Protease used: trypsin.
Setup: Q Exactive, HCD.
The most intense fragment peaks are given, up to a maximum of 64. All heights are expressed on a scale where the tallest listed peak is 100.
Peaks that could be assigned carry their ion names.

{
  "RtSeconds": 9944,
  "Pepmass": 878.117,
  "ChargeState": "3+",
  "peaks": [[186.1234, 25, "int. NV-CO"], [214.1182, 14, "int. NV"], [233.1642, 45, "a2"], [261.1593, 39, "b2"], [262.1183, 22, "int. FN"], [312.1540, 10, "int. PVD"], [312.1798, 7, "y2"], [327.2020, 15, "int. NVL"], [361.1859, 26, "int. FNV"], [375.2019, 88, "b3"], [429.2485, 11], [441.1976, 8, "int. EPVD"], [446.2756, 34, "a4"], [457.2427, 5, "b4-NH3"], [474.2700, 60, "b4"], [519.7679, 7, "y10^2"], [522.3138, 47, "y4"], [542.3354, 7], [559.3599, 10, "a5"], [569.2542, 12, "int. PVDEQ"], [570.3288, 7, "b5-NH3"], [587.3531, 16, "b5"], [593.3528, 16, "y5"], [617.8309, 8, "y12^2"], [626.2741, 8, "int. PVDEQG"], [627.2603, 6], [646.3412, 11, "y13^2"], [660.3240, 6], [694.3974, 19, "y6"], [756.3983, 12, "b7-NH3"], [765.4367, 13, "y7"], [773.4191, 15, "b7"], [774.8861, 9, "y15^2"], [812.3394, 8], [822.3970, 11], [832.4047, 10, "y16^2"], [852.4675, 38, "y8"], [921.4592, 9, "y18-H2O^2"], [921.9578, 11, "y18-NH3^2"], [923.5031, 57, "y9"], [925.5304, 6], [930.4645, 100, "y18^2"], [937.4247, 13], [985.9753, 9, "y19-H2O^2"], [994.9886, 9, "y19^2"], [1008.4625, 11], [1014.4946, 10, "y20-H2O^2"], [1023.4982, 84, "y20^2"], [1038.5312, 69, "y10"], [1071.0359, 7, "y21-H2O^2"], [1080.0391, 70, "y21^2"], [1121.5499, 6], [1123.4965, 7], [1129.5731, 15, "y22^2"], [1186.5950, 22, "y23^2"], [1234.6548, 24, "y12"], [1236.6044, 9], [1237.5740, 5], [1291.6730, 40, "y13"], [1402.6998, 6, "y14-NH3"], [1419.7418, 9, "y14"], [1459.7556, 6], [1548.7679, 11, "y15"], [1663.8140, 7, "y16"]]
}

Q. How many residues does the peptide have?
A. 25 residues in total.

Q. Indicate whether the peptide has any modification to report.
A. Yes, modified as follows: deamidation on N16.

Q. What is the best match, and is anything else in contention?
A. IFNVLGEPVDEQGPVN(+0.98)ASATAPIHR
Chance of being right: 99%